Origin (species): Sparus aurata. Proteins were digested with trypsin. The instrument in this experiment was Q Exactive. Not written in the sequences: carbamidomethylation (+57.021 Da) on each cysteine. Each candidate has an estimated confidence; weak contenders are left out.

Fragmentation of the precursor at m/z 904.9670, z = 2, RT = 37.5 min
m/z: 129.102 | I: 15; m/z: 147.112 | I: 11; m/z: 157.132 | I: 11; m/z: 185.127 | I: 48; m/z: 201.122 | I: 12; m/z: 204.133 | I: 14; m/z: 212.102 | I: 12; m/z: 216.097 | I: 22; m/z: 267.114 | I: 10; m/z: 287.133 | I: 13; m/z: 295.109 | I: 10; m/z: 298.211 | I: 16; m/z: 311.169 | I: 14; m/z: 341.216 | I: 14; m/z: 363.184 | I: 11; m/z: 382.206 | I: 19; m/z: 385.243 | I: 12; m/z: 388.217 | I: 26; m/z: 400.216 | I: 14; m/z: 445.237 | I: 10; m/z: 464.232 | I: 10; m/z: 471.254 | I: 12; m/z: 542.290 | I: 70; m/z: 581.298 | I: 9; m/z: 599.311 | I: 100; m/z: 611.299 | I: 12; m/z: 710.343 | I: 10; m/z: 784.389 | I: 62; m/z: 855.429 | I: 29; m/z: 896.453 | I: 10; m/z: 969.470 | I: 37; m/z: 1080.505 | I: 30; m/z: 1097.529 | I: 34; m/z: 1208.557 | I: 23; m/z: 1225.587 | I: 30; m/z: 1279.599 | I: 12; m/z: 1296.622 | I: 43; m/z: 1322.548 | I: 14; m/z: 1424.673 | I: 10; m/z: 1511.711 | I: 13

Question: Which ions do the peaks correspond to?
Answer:
147.112  y1 +K
204.133  y2 +G
388.217  y4 +PS
445.237  y5 +G
542.290  y6 +P
599.311  y7 +G
784.389  y9 +GQ
855.429  y10 +A
969.470  y11 +N
1097.529  y12 +Q
1225.587  y13 +Q
1296.622  y14 +A
1424.673  y15 +Q
1511.711  y16 +S
185.127  b2 +LA
298.211  b3 +L
385.243  b4 +S
129.102  y1-H2O
581.298  y7-H2O
710.343  y8-NH3
1080.505  y12-NH3
1208.557  y13-NH3
1279.599  y14-NH3
157.132  a2
896.453  parent-NH3++
201.122  int(LS)
212.102  int(GPG)
216.097  int(SQ)
287.133  int(SQA)
400.216  int(ALSQ)

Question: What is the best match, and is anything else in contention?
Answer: LALSQAQQNAGQGPGPSGK
How sure: secure

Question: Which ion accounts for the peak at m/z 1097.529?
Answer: The ion y12 gives the peak at m/z 1097.529; it corresponds to the last 12 residues (QNAGQGPGPSGK), charge 1+.

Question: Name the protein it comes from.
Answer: LUC7-like 3 pre-mRNA splicing factor (luc7l3, A0A671UZ46), residues 107 to 125.

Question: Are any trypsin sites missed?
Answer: None present.